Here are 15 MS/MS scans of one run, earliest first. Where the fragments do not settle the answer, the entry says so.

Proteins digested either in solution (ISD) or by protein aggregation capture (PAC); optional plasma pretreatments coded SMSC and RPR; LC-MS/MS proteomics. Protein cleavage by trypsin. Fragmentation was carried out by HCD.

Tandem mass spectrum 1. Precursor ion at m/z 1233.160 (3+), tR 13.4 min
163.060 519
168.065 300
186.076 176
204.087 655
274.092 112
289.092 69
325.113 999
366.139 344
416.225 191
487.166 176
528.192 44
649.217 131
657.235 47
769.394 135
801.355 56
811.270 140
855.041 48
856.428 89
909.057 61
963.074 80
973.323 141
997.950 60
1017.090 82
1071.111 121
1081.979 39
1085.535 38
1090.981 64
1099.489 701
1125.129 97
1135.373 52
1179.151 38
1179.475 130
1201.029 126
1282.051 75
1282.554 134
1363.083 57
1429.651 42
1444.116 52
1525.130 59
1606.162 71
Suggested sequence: AQHNDSEQTQSPQQPGSR carrying about 1703 Da of N-glycan of unsettled composition - probable
Precursor neutral mass: 3696.458 Da
Fragment ions: 168.065 = HexNAc-2H2O, 186.076 = HexNAc-H2O, 204.087 = HexNAc, 366.139 = HexHexNAc, 416.225 = y4, 528.192 = Hex2HexNAc, 769.394 = y7, 855.041 = Y3^3, 856.428 = y8, 909.057 = Y4^3, 963.074 = Y5^3, 997.950 = Y0^2, 1085.535 = y10, 1099.489 = Y1^2, 1201.029 = Y2^2, 1282.051 = Y3^2, 1282.554 = Y3^2 13C, 1363.083 = Y4^2, 1429.651 = y13, 1444.116 = Y5^2

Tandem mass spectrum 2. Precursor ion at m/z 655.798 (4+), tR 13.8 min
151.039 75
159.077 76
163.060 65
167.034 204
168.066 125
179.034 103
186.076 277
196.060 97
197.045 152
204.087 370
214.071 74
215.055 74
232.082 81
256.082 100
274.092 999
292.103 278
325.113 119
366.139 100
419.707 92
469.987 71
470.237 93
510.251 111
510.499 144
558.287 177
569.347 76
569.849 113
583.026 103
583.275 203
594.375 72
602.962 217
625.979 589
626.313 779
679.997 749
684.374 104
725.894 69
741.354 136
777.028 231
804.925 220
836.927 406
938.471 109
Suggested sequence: no peptide assigned
Precursor neutral mass: 2619.163 Da

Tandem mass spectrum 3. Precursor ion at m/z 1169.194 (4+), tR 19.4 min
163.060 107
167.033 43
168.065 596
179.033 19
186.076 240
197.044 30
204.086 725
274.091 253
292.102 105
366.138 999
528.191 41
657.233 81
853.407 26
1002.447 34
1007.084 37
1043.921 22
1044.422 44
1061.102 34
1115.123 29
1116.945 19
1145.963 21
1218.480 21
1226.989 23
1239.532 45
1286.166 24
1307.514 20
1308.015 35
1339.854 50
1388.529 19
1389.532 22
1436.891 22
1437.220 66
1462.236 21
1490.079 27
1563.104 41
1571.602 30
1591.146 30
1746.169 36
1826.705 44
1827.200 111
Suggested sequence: GPN[+2789.9993]C[+57.0215]SEPEC[+57.0215]PGNC[+57.0215]HLR - probable
Calculated monoisotopic mass: 4672.7502 Da
Precursor neutral mass: 4672.747 Da
Residues whose order the peaks leave open: P2-E6, P7-C9, P10-R16
Fragment ions: 168.065 = HexNAc-2H2O, 186.076 = HexNAc-H2O, 204.086 = HexNAc, 274.091 = NeuAc-H2O, 292.102 = NeuAc, 366.138 = HexHexNAc, 528.191 = Hex2HexNAc, 657.233 = HexHexNAcNeuAc, 853.407 = y7, 1043.921 = Y1^2, 1044.422 = Y1^2 13C, 1116.945 = Y1+Fuc^2, 1218.480 = Y2+Fuc^2, 1239.532 = y10, 1307.514 = Y4^2, 1308.015 = Y4^2 13C, 1388.529 = Y5^2, 1826.705 = y15

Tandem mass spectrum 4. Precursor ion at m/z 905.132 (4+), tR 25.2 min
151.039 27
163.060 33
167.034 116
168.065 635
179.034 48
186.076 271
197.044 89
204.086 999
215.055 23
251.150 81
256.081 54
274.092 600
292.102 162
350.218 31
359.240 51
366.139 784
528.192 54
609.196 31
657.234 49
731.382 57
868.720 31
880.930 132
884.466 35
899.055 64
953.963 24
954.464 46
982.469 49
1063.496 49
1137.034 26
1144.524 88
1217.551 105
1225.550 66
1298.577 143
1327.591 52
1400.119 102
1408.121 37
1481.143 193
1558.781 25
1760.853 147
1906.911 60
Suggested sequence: LHVGNYN[+2059.7349]GTAGDALR - probable
Calculated monoisotopic mass: 3616.5045 Da
Precursor neutral mass: 3616.499 Da
Residues whose order the peaks leave open: L1-H2, G4-D12, A13-R15
Fragment ions: 168.065 = HexNAc-2H2O, 186.076 = HexNAc-H2O, 204.086 = HexNAc, 251.150 = b2, 274.092 = NeuAc-H2O, 292.102 = NeuAc, 350.218 = b3, 359.240 = y3, 366.139 = HexHexNAc, 528.192 = Hex2HexNAc, 657.234 = HexHexNAcNeuAc, 880.930 = Y1^2, 953.963 = Y1+Fuc^2, 954.464 = Y1+Fuc^2 13C, 982.469 = Y2^2, 1063.496 = Y3^2, 1144.524 = Y4^2, 1225.550 = Y5^2, 1760.853 = Y1, 1906.911 = Y1+Fuc

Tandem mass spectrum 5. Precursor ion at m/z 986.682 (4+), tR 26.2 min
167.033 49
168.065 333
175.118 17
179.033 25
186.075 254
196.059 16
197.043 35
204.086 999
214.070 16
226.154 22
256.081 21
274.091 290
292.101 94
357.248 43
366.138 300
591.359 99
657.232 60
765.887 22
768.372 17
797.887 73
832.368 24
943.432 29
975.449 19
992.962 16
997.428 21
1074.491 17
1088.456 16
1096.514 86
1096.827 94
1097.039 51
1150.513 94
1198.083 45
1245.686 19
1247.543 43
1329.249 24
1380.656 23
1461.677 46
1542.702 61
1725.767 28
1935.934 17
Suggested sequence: not identified
Precursor neutral mass: 3942.699 Da

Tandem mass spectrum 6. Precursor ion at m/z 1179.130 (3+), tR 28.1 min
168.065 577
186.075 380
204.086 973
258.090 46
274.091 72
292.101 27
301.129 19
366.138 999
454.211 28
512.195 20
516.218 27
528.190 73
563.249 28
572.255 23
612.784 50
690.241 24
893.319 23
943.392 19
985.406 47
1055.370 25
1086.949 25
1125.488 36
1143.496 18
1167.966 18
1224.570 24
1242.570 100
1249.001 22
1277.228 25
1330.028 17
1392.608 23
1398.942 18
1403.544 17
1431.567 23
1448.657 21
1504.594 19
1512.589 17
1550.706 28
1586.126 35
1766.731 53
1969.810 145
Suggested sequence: unidentified
Precursor neutral mass: 3534.368 Da

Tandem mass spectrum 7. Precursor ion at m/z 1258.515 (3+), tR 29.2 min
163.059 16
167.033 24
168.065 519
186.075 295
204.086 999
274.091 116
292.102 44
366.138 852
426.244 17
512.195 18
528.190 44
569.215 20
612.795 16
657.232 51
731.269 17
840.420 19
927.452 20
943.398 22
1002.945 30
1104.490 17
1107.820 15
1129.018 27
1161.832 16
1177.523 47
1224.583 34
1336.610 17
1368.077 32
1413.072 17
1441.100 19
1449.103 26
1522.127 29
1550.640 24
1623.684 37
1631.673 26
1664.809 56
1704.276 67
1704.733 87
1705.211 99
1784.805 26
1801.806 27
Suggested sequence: unassigned
Precursor neutral mass: 3772.523 Da

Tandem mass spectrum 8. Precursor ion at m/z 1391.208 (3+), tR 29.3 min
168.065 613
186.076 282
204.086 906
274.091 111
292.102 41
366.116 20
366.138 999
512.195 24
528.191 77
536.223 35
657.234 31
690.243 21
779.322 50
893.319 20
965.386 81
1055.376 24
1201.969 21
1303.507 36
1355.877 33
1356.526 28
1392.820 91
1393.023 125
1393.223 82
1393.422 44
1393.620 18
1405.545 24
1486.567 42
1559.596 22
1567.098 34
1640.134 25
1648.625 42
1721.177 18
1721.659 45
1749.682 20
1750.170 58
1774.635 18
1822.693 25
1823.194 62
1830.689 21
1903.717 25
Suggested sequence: NVTWQEC[+57.0215]C[+57.0215]C[+57.0215]TVGEGWGSGC[+57.0215]R with an N-glycan of about 1769 Da, composition not settled - probable
Precursor neutral mass: 4170.602 Da
Fragment ions: 168.065 = HexNAc-2H2O, 186.076 = HexNAc-H2O, 204.086 = HexNAc, 366.138 = HexHexNAc, 512.195 = HexHexNAcFuc, 528.191 = Hex2HexNAc, 536.223 = y5, 779.322 = y7, 965.386 = y9, 1201.969 = Y0^2, 1303.507 = Y1^2, 1567.098 = Y4^2, 1774.635 = y15

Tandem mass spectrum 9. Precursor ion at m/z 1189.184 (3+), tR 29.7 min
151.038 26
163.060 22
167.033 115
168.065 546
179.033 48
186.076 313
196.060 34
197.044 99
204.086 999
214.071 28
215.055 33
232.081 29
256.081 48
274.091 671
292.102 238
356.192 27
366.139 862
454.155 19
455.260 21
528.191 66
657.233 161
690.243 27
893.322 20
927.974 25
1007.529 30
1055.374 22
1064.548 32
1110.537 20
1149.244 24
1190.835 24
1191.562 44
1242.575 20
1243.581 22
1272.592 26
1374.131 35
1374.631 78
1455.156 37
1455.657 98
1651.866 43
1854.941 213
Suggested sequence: unidentified
Precursor neutral mass: 3564.530 Da

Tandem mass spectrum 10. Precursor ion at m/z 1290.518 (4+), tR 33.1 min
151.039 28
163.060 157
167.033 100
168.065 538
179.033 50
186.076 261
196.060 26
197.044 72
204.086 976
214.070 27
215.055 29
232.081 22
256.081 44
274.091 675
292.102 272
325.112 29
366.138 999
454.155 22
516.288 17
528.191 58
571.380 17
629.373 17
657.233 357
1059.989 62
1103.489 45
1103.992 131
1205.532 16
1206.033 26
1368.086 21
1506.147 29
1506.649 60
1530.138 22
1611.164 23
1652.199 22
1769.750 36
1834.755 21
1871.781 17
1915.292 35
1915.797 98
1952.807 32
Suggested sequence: not identified
Precursor neutral mass: 5158.043 Da

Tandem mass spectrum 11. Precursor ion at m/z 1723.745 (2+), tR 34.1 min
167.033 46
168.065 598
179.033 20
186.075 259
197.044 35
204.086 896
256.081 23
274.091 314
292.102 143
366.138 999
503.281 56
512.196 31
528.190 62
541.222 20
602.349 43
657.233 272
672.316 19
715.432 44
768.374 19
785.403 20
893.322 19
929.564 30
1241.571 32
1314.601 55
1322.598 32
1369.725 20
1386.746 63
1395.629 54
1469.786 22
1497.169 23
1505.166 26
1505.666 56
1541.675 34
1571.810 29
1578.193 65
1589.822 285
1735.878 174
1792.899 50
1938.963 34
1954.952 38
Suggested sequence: EVN[+2059.7349]DTLLVNELK - probable
Calculated monoisotopic mass: 3445.4751 Da
Precursor neutral mass: 3445.475 Da
Residues whose order the peaks leave open: E1-D4, T5-L6, N9-K12
Fragment ions: 168.065 = HexNAc-2H2O, 186.075 = HexNAc-H2O, 204.086 = HexNAc, 274.091 = NeuAc-H2O, 292.102 = NeuAc, 366.138 = HexHexNAc, 503.281 = y4, 512.196 = HexHexNAcFuc, 528.190 = Hex2HexNAc, 541.222 = b5-H2O, 602.349 = y5, 657.233 = HexHexNAcNeuAc, 672.316 = b6, 715.432 = y6, 768.374 = b7-NH3, 785.403 = b7, 929.564 = y8, 1386.746 = Y0, 1589.822 = Y1, 1735.878 = Y1+Fuc, 1792.899 = Y2, 1938.963 = Y2+Fuc, 1954.952 = Y3

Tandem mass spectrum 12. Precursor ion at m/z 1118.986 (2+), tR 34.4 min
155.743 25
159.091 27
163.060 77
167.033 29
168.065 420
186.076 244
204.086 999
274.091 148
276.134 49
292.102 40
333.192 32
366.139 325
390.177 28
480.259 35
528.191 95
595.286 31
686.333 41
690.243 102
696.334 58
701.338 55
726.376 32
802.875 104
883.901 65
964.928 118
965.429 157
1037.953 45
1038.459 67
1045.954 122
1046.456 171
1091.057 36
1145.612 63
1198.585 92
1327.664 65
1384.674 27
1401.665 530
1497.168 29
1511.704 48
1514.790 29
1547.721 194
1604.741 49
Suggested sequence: FQNITDFWK, glycosylated (about 1038 Da of glycan, composition uncertain) - probable
Precursor neutral mass: 2235.957 Da
Fragment ions: 159.091 = immonium W, 168.065 = HexNAc-2H2O, 186.076 = HexNAc-H2O, 204.086 = HexNAc, 276.134 = b2, 333.192 = y2, 366.139 = HexHexNAc, 390.177 = b3, 480.259 = y3, 528.191 = Hex2HexNAc, 595.286 = y4, 696.334 = y5, 802.875 = Y2^2, 883.901 = Y3^2, 964.928 = Y4^2, 965.429 = Y4^2 13C, 1045.954 = Y5^2, 1046.456 = Y5^2 13C, 1198.585 = Y0, 1401.665 = Y1, 1547.721 = Y1+Fuc, 1604.741 = Y2

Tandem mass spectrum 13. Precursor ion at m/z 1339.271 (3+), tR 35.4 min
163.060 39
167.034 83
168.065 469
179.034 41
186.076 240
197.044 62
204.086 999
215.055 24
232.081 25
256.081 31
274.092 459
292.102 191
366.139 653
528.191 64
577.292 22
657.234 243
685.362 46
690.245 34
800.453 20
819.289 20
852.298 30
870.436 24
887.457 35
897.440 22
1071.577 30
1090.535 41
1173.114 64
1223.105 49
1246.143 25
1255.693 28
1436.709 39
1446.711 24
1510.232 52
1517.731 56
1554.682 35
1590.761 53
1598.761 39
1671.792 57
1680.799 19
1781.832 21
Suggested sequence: unknown
Precursor neutral mass: 4014.791 Da

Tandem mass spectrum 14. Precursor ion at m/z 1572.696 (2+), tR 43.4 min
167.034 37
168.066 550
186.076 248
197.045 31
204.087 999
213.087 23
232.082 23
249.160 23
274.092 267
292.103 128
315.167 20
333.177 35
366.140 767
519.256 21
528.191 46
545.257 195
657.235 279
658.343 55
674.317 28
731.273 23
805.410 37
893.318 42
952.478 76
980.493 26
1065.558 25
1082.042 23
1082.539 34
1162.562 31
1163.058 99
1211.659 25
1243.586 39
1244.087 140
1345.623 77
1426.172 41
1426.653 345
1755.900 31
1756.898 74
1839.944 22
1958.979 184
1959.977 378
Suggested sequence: YLGN[+1386.4920]ATAIFFLPDEGK with an M+2 precursor - probable
Calculated monoisotopic mass: 3141.3799 Da
Precursor neutral mass: 3143.377 Da (M+2 peak)
Residues whose order the peaks leave open: Y1-A5, T6-A7, P12-D13, E14-K16
Fragment ions: 168.066 = HexNAc-2H2O, 186.076 = HexNAc-H2O, 204.087 = HexNAc, 213.087 = internal PD, 249.160 = a2, 274.092 = NeuAc-H2O, 292.103 = NeuAc, 315.167 = y3-H2O, 333.177 = y3, 366.140 = HexHexNAc, 519.256 = b5, 528.191 = Hex2HexNAc, 545.257 = y5, 657.235 = HexHexNAcNeuAc, 658.343 = y6, 674.317 = b7-NH3, 805.410 = y7, 952.478 = y8, 1065.558 = y9, 1162.562 = Y3^2, 1163.058 = Y3^2 13C, 1211.659 = b11, 1243.586 = Y4^2, 1244.087 = Y4^2 13C, 1755.900 = Y0, 1756.898 = Y0 13C, 1958.979 = Y1, 1959.977 = Y1 13C

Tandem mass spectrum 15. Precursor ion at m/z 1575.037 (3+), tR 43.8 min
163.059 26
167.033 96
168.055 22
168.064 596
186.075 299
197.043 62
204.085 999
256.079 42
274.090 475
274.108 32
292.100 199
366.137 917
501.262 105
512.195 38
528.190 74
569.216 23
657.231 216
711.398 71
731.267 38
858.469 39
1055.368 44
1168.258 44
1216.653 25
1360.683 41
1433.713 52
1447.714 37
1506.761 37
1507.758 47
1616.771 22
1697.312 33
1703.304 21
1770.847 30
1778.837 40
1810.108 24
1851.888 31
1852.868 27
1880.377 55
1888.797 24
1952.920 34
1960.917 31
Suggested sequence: LEGLLLGYGSN[+2059.7349]VSPNQYFPLPAEGK - probable
Calculated monoisotopic mass: 4722.0992 Da
Precursor neutral mass: 4722.089 Da
Residues whose order the peaks leave open: L1-V12, P14-Y17, P19-L20, P21-K25
Fragment ions: 168.064 = HexNAc-2H2O, 186.075 = HexNAc-H2O, 204.085 = HexNAc, 274.090 = NeuAc-H2O, 292.100 = NeuAc, 366.137 = HexHexNAc, 501.262 = y5, 512.195 = HexHexNAcFuc, 528.190 = Hex2HexNAc, 657.231 = HexHexNAcNeuAc, 711.398 = y7, 858.469 = y8, 1216.653 = b12, 1360.683 = y12, 1433.713 = Y1^2, 1447.714 = y13, 1506.761 = Y1+Fuc^2, 1697.312 = Y4^2